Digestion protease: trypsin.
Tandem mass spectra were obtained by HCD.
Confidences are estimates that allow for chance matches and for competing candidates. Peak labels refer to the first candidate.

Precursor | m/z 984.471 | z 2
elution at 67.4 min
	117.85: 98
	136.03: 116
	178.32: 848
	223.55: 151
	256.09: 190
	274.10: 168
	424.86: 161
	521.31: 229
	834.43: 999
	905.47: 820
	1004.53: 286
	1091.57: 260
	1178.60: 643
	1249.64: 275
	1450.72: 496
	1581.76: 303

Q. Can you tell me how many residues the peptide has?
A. Residues: 19.

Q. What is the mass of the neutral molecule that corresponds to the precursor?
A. Neutral mass: 1966.927 Da; formula: (m/z − 1.00728) × 2.

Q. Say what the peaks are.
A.
521.31 → y4
834.43 → y7 +PSE
905.47 → y8 +A
1004.53 → y9 +V
1091.57 → y10 +S
1178.60 → y11 +S
1249.64 → y12 +A
1450.72 → y14 +SN
1581.76 → y15 +M
274.10 → b3 +ADS
256.09 → b3-H2O

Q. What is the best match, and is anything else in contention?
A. {"ADSIMSNASSVAPSEFNLK": "99%"}

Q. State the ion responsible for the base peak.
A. At m/z 834.43 the ion is y7, which denotes the last 7 residues (PSEFNLK), charge 1+.

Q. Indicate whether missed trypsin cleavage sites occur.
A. The peptide contains none.

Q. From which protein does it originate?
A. alcohol dehydrogenase (FGENESH: predicted gene_7.349, A0A0K3CGK2, Rhodotorula toruloides), residues 2939 to 2957 (shared; other genes: 2).

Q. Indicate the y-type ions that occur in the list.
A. y4, y7, y8, y9, y10, y11, y12, y14 and y15.